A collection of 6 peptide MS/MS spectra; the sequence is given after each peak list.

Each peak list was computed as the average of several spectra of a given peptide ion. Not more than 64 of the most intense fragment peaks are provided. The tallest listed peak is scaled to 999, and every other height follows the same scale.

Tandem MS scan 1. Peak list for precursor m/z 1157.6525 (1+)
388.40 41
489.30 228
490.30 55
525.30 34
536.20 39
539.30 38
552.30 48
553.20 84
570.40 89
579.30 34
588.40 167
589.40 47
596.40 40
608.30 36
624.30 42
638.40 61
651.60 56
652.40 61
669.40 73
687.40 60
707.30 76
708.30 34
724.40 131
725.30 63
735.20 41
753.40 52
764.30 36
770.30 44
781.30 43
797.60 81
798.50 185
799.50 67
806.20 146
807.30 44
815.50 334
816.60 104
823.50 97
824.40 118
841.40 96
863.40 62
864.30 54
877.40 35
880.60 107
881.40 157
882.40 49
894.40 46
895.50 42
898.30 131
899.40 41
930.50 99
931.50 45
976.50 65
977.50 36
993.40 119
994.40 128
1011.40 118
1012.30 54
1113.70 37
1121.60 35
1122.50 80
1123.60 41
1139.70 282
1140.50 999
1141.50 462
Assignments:
m/z 489.30: y5
m/z 588.40: y6 +V
m/z 815.50: y8 +QV
m/z 930.50: y9 +D
m/z 841.40: b8
m/z 1011.40: b10 +GL
m/z 798.50: y8-NH3
m/z 552.30: b5-H2O
m/z 823.50: b8-H2O
m/z 993.40: b10-H2O
m/z 570.40: y6-H2O or b5
m/z 1139.70: precursor-H2O
m/z 490.30: y5 isotope
m/z 589.40: y6 isotope
m/z 799.50: y8-NH3 isotope
m/z 816.60: y8 isotope
m/z 931.50: y9 isotope
m/z 1012.30: b10 isotope
Rank 1: NIDQVVTAGLK [firm]
Modifications: none
Molecular formula: C50H88N14O17
Calculated monoisotopic mass: 1156.6452 Da
Explained intensity: 35%

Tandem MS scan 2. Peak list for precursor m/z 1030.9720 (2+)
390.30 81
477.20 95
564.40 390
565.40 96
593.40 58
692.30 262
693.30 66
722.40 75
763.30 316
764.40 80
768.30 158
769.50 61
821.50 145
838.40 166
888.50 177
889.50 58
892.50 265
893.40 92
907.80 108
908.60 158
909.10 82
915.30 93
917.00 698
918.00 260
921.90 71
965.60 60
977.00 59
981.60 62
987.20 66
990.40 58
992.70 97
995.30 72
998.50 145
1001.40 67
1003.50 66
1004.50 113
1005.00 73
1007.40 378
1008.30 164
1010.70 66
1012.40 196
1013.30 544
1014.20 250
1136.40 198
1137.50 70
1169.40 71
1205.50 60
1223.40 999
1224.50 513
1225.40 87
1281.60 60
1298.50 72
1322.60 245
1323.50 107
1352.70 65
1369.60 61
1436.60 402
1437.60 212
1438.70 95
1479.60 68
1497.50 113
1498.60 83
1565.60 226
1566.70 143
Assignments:
m/z 390.30: y3 +SQR
m/z 477.20: y4 +S
m/z 564.40: y5 +S
m/z 692.30: y6 +Q
m/z 763.30: y7 +A
m/z 892.50: y8 +E
m/z 1007.40: y9 +D
m/z 1136.40: y10 +E
m/z 1223.40: y11 +S
m/z 1322.60: y12 +V
m/z 1436.60: y13 +N
m/z 1565.60: y14 +E
m/z 888.50: y16²⁺ +PI
m/z 917.00: y17²⁺ +G
m/z 838.40: b8
m/z 1169.40: b11 +SED
m/z 1298.50: b12 +E
m/z 1369.60: b13 +A
m/z 1497.50: b14 +Q
m/z 990.40: y9-NH3
m/z 1205.50: y11-H2O
m/z 722.40: b7-NH3
m/z 821.50: b8-NH3
m/z 1281.60: b12-NH3
m/z 1352.70: b13-NH3
m/z 1479.60: b14-H2O
m/z 565.40: y5 isotope
m/z 693.30: y6 isotope
m/z 764.40: y7 isotope
m/z 893.40: y8 isotope
m/z 1008.30: y9 isotope
m/z 1137.50: y10 isotope
m/z 1224.50: y11 isotope
m/z 1323.50: y12 isotope
m/z 1437.60: y13 isotope
m/z 1498.60: b14 isotope
Rank 1: LDGPIENVSEDEAQSSSQR [firm]
Modifications: none
Molecular formula: C82H133N25O37
Calculated monoisotopic mass: 2059.9294 Da
Explained intensity: 68%

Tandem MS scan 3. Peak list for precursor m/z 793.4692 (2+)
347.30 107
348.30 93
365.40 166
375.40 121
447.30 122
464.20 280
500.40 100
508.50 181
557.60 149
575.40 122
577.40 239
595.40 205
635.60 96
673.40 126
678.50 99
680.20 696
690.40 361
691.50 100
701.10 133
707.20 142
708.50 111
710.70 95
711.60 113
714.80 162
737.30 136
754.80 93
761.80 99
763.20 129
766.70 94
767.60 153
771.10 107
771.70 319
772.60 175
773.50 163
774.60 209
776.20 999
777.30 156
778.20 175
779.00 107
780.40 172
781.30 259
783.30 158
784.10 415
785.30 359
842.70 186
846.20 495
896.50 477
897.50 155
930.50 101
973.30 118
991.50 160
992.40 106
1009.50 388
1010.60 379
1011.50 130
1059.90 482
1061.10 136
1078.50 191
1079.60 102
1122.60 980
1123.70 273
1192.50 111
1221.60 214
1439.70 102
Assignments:
m/z 508.50: y4
m/z 595.40: y5 +S
m/z 708.50: y6 +I
m/z 896.50: y8 +TS
m/z 1009.50: y9 +L
m/z 1122.60: y10 +L
m/z 1221.60: y11 +V
m/z 680.20: y12²⁺ +H
m/z 365.40: b3 +LNH
m/z 464.20: b4 +V
m/z 577.40: b5 +L
m/z 690.40: b6 +L
m/z 991.50: b9 +TSI
m/z 1078.50: b10 +S
m/z 1439.70: b13 +TFI
m/z 447.30: b4-NH3
m/z 673.40: b6-NH3
m/z 784.10: precursor-H2O²⁺
m/z 691.50: b6 isotope
m/z 897.50: y8 isotope
m/z 992.40: b9 isotope
m/z 1079.60: b10 isotope
m/z 1123.70: y10 isotope
Rank 1: LNHVLLTSISTFIK [firm]
Modifications: none
Molecular formula: C74H124N18O20
Calculated monoisotopic mass: 1584.9239 Da
Explained intensity: 44%

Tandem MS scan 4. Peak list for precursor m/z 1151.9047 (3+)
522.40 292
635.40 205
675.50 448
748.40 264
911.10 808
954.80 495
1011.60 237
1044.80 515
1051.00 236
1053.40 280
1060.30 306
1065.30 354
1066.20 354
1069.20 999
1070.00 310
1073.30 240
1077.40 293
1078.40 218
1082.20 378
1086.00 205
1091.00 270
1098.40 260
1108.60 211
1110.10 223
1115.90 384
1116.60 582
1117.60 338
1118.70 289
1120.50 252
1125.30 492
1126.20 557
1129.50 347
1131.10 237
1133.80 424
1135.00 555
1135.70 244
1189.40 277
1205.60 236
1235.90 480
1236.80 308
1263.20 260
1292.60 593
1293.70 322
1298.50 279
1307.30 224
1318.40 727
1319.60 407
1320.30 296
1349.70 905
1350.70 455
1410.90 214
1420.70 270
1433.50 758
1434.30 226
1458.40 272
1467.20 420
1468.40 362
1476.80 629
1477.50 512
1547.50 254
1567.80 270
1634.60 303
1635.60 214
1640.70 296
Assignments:
m/z 635.40: y5
m/z 748.40: y6 +L
m/z 1108.60: y9 +C[Carbamidomethyl]SL
m/z 1292.60: y11 +PS
m/z 1349.70: y12 +G
m/z 675.50: y12²⁺
m/z 1420.70: y13 +A
m/z 1125.30: y21²⁺
m/z 1189.40: y22²⁺ +Q
m/z 1077.40: b9
m/z 1205.60: b10 +Q
m/z 1318.40: b11 +I
m/z 1433.50: b12 +D
m/z 1547.50: b13 +N
m/z 1634.60: b14 +S
m/z 1053.40: b19²⁺
m/z 1640.70: b30²⁺
m/z 1467.20: b27²⁺ or y27-H2O²⁺
m/z 1078.40: b9 isotope
m/z 1293.70: y11 isotope
m/z 1350.70: y12 isotope
m/z 1434.30: b12 isotope
m/z 1635.60: b14 isotope
Rank 1: LLYISPENFQIDNSPNSTAGPSC[Carbamidomethyl]SLLLEAFR [good]
Modifications: carbamidomethylation on C23
Molecular formula: C153H237N39O50S
Calculated monoisotopic mass: 3452.6922 Da
Explained intensity: 36%

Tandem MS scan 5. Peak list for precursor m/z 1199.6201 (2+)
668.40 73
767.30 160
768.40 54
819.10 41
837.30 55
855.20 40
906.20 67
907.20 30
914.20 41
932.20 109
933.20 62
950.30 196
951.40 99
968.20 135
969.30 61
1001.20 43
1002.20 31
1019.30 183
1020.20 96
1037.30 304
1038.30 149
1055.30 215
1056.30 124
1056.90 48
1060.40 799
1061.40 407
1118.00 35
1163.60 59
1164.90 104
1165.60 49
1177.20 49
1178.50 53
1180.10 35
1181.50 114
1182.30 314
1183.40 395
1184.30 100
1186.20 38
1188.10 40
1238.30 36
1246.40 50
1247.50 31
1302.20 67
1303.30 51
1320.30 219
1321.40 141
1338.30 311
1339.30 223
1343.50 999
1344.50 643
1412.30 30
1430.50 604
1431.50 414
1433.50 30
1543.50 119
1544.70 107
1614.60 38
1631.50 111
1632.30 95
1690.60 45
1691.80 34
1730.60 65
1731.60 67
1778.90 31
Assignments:
m/z 767.30: y7
m/z 1060.40: y10 +PPV
m/z 1246.40: y11 +W
m/z 1343.50: y12 +P
m/z 1430.50: y13 +S
m/z 1543.50: y14 +L
m/z 1690.60: y15 +F
m/z 1019.30: y19²⁺
m/z 855.20: b8
m/z 968.20: b9 +L
m/z 1055.30: b10 +S
m/z 1338.30: b12 +PW
m/z 1631.50: b15 +PPV
m/z 1730.60: b16 +V
m/z 950.30: b9-H2O
m/z 1037.30: b10-H2O
m/z 1320.30: b12-H2O
m/z 768.40: y7 isotope
m/z 951.40: b9-H2O isotope
m/z 969.30: b9 isotope
m/z 1038.30: b10-H2O isotope
m/z 1056.30: b10 isotope
m/z 1061.40: y10 isotope
m/z 1247.50: y11 isotope
m/z 1321.40: b12-H2O isotope
m/z 1339.30: b12 isotope
m/z 1344.50: y12 isotope
m/z 1431.50: y13 isotope
m/z 1544.70: y14 isotope
m/z 1632.30: b15 isotope
m/z 1731.60: b16 isotope
Rank 1: LFTATSSFLSPWPPVVTDASFK [good]
Modifications: none
Molecular formula: C115H168N24O32
Calculated monoisotopic mass: 2397.2256 Da
Explained intensity: 75%

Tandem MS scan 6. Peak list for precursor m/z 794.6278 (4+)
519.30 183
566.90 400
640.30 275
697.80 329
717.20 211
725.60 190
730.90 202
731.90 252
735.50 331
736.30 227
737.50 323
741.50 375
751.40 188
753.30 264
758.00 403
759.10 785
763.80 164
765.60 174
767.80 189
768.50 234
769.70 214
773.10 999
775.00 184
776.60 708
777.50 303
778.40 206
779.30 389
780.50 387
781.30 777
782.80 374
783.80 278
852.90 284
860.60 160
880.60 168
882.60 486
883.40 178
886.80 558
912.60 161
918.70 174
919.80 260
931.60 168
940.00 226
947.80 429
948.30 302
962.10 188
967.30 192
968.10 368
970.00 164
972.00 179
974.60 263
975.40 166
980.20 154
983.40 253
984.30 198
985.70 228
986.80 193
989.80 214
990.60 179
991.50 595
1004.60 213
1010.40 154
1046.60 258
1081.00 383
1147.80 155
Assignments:
m/z 519.30: y5
m/z 735.50: y7 +DT
m/z 983.40: y9 +TF
m/z 763.80: y14²⁺
m/z 566.90: b9²⁺
m/z 640.30: b10²⁺ +F
m/z 697.80: b11²⁺ +D
m/z 741.50: b12²⁺ +S
m/z 1046.60: b18²⁺
m/z 1147.80: b20²⁺ +TT
m/z 886.80: b23³⁺ +FDT
m/z 968.10: b25³⁺ +PF
m/z 984.30: y9 isotope
Rank 1: KHNLYFEEAFDSPADVDLTTFDTPFAGK [firm]
Modifications: none
Molecular formula: C146H207N33O47
Calculated monoisotopic mass: 3174.4822 Da
Explained intensity: 20%

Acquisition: Taxonomy: Rattus norvegicus. Acquired with CID fragmentation. Low-resolution MS/MS; allow 0.5 m/z on fragment masses.